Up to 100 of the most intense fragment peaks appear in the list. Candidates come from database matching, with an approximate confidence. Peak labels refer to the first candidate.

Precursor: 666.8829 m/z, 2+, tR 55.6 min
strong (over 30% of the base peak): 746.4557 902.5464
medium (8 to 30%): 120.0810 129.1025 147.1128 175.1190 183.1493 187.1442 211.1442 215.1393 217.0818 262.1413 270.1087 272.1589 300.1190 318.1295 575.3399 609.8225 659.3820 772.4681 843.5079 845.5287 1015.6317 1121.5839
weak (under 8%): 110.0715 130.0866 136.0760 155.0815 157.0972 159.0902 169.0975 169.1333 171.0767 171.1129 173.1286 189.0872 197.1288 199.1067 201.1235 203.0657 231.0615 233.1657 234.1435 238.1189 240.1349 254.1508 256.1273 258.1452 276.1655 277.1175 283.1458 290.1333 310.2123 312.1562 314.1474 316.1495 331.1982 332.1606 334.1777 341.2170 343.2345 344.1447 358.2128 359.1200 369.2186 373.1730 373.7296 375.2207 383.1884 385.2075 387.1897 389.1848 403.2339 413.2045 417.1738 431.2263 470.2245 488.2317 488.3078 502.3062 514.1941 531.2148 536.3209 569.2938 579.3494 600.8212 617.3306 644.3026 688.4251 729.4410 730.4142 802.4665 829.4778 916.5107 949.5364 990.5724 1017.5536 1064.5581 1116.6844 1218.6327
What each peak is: F immonium = 120.0810 | int(GV-CO) = 129.1025 | int(GV) = 157.0972 | int(VP-CO) = 169.1333 | int(IG) = 171.1129 | y1 = 175.1190 | int(PI-CO) = 183.1493 | int(TI-CO) = 187.1442 | a2 = 189.0872 | int(VP) = 197.1288 | int(PI) = 211.1442 | int(TI) = 215.1393 | b2 = 217.0818 | int(GVP) = 254.1508 | int(TIG) = 272.1589 | y2 = 276.1655 | a3 = 290.1333 | b3-H2O = 300.1190 | int(VPI) = 310.2123 | b3 = 318.1295 | int(PIF) = 358.2128 | y6 2+ = 373.7296 | int(DTIG) = 387.1897 | b4-H2O = 413.2045 | b5-H2O = 470.2245 | b5 = 488.2317 | y4 = 536.3209 | b6-H2O = 569.2938 | y6-NH3 = 729.4410 | y6 = 746.4557 | y7 = 845.5287 | y8 = 902.5464 | y9 = 1015.6317 | y10 = 1116.6844
Rank 1: TDTIGVPIFLTR
Match confidence: high, 99%
PTMs: none; Formula: C61H101N15O18; Mass error: +4.8 ppm; Bonds covered: 8 of 11; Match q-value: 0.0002; Protein: Asparagine--tRNA ligase, cytoplasmic (DED81, P38707); Protein positions: 434-445; Observed mass: 1331.751 Da; Specificity: one end was not made by the enzyme; Order not fixed by the main ion series: T1-D2, P7-I8, F9-L10

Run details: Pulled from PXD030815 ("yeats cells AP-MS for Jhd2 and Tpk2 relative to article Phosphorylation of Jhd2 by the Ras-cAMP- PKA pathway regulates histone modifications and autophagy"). The sample material stems from Saccharomyces cerevisiae. Enzyme used for proteolysis: trypsin. Instrument = Q Exactive HF; fragmentation = HCD.